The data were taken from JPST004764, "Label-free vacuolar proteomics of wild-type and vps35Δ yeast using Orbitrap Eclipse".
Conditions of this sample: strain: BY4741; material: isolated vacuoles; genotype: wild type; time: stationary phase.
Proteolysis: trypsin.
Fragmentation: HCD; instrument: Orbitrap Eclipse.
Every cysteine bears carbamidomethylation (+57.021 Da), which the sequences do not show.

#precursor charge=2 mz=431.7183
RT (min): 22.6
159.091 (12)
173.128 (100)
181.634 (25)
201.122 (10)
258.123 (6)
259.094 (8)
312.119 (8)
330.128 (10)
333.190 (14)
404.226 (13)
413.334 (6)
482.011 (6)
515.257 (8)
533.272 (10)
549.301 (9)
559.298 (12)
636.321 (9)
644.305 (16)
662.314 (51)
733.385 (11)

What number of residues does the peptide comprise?
7 residues long.

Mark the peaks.
333.190 -> y2; 404.226 -> y3; 533.272 -> y4; 662.314 -> y5; 201.122 -> b2; 515.257 -> y4-H2O; 644.305 -> y5-H2O; 173.128 -> a2; 258.123 -> internal AW; 312.119 -> internal EEA-H2O; 330.128 -> internal EEA; 159.091 -> imm. W

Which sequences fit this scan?
- SLEEAWK	98%

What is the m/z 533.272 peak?
At m/z 533.272 the ion is y4, which denotes the last 4 residues (EAWK), charge 1+.